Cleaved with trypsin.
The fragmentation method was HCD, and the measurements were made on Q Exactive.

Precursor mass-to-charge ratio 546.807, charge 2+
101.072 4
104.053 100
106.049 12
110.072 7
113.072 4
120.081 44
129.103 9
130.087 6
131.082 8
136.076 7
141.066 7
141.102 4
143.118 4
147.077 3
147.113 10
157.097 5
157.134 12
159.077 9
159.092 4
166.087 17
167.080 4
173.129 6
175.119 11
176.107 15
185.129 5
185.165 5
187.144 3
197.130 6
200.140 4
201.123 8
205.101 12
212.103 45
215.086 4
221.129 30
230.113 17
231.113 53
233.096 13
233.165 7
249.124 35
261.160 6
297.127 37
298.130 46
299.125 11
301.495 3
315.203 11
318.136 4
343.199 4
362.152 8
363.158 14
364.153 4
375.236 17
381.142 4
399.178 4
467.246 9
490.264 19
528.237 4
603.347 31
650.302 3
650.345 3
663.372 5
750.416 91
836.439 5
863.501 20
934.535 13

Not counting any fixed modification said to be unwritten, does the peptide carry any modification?
No, none.

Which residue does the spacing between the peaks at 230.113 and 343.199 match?
Here the gap is 113.086, a match for leucine or isoleucine (L/I) with its residue mass of 113.084.

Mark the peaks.
750.416 [y6] | 212.103 [b3-H2O] | 120.081 [F immonium] | 603.347 [b6] | 863.501 [y7] | 490.264 [b5] | 375.236 [y3] | 230.113 [b3] | 934.535 [y8] | 175.119 [y1] | 315.203 [a4] | 159.077 [b2] | 131.082 [a2] | 141.066 [b2-H2O] | 343.199 [b4]

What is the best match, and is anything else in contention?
{"ASAIFIDSLR": "99%"}

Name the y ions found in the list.
y1, y3, y6, y7 and y8.

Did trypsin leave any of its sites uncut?
No.

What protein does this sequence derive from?
Caspase 1 (CASP1, A0A8V1AL60, Gallus gallus), residues 68 to 77.